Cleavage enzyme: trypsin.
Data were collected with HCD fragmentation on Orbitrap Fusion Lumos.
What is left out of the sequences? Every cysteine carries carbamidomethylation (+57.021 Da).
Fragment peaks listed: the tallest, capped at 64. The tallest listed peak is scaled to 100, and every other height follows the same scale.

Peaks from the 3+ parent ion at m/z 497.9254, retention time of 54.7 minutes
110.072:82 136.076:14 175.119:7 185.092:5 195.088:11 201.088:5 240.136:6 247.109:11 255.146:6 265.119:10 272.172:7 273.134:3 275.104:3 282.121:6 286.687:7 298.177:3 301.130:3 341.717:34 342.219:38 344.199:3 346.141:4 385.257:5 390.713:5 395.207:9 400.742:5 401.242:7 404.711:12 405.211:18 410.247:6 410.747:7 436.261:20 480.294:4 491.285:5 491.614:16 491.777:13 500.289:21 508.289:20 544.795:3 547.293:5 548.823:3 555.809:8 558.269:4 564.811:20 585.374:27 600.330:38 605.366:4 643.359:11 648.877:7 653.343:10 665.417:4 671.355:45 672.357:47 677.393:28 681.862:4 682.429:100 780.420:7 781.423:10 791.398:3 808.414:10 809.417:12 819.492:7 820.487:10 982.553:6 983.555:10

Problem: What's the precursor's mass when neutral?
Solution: Mass (neutral) 1490.754 Da, computed as (m/z − 1.00728) × 3.

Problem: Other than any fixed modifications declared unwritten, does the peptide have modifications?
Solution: None to report.

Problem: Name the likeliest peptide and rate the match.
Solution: EYAEQALDQLRR (firm, 99%)

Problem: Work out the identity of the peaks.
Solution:
* 136.08 = immonium Y
* 175.12 = y1
* 265.12 = a2
* 275.10 = b2-H2O
* 286.69 = y4^2+
* 344.20 = y5^2+
* 346.14 = b3-H2O
* 400.74 = y6^2+
* 436.26 = y7^2+
* 491.29 = y8-H2O^2+
* 491.78 = y8-NH3^2+
* 500.29 = y8^2+
* 555.81 = y9-H2O^2+
* 564.81 = y9^2+
* 600.33 = y10^2+
* 681.86 = y11^2+
* 982.55 = y8-NH3
Another precursor seems to contribute: HGSIIYHPSLLPR (3+, m/z 497.28): b2 195.09, y2 272.17, b3 282.12, y3 385.26, b4 395.21, b5 508.29, y5 585.37, b6 671.36, y6 682.43, b7 808.41, y7 819.49